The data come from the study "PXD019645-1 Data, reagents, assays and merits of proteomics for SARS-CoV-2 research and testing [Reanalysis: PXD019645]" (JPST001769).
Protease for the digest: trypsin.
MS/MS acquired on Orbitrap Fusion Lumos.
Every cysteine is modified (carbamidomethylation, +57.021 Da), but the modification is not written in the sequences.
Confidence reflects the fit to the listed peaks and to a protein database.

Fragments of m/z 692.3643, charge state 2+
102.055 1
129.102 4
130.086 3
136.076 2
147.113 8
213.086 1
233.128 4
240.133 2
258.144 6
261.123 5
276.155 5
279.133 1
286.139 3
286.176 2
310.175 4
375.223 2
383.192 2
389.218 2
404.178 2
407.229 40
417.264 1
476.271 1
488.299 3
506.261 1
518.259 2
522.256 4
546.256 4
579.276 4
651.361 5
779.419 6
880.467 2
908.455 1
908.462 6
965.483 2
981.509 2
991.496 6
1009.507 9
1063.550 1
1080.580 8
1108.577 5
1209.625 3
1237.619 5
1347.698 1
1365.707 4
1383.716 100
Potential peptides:
* RFIAYQETVEK 0.99
Mass error: -3.9 ppm; Bond coverage: 8 of 10; Neutral mass: 1382.714 Da; Order not fixed by the main ion series: R1-I3
Peak annotations: 1383.72 p; 1009.51 b8; 147.11 y1; 1080.58 a9; 991.50 b8-H2O; 908.46 b7; 258.14 y2-H2O; 779.42 b6; 276.16 y2; 1237.62 b10; 651.36 b5; 1108.58 b9; 129.10 y1-H2O; 130.09 y1-NH3; 488.30 b4; 1209.63 a10; 981.51 a8; 880.47 a7; 375.22 y3; 136.08 imm. Y; 476.27 y4; 417.26 b3; 102.06 imm. E